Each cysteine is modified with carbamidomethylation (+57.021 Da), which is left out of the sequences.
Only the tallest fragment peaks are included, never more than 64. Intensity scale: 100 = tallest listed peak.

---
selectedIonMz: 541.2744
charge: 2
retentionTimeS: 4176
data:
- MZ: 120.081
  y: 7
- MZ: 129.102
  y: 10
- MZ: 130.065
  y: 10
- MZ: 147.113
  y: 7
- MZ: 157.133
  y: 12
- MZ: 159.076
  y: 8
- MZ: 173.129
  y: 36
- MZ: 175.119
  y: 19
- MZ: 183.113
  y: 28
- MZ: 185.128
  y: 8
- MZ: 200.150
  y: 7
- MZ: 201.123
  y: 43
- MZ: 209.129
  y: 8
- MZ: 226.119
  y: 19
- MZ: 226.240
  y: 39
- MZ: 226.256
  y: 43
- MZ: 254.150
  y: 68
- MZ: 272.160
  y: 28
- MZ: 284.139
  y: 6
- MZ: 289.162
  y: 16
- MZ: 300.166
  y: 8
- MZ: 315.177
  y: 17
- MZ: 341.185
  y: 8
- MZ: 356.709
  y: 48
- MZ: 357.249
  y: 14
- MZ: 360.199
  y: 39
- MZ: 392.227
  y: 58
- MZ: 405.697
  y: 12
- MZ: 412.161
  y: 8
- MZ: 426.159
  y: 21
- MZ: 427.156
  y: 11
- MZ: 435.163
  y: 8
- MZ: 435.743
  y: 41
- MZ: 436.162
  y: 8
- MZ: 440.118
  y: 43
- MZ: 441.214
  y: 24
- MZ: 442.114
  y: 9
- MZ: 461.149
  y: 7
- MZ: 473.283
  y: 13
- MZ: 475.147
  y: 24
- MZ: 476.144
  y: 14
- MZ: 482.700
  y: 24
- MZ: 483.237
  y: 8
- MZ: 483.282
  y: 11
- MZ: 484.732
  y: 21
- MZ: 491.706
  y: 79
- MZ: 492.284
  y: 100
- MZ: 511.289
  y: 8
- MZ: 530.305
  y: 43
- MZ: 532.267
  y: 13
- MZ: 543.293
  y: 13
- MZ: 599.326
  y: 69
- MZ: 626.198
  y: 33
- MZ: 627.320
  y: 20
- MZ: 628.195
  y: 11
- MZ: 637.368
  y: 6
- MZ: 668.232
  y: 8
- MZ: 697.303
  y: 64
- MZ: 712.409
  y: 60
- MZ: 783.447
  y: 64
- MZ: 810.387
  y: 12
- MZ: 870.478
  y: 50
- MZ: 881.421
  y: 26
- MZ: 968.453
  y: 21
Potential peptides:
  LSALS(ph)GLANR, probability 0.99
Bonds covered: 9 of 9 | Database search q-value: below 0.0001 | Observed mass: 1080.534 Da
Ion assignments: {"y1": 175.119, "y2": 289.162, "y3": 360.199, "y4": 473.283, "y5": 530.305, "y6": 697.303, "y7": 810.387, "y7 2+": 405.697, "y8": 881.421, "y8 2+": 441.214, "y9": 968.453, "y9 2+": 484.732, "b2": 201.123, "b3": 272.160, "y6-H3PO4": 599.326, "y6-H3PO4 2+": 300.166, "y7-H3PO4": 712.409, "y7-H3PO4 2+": 356.709, "y8-H3PO4": 783.447, "y8-H3PO4 2+": 392.227, "y9-H3PO4": 870.478, "y9-H3PO4 2+": 435.743, "b2-H2O": 183.113, "b3-H2O": 254.150, "b6-H3PO4": 511.289, "a2": 173.129, "parent-H3PO4 2+": 492.284, "parent-H2O 2+": 532.267, "int. AL-CO": 157.133, "int. SA": 159.076, "int. AL": 185.128}

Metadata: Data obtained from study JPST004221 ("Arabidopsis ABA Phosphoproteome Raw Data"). Sample species: Arabidopsis thaliana. Recorded for this sample: strain: Col-0; genotype: wild type; material: root; treatment: abscisic acid (ABA); dose: 50 µM; time: 0 min; extract: phosphopeptide enrichment (HAMMOC). Digestion of the proteins employed trypsin. Precursors were fragmented using HCD; instrument: Q Exactive.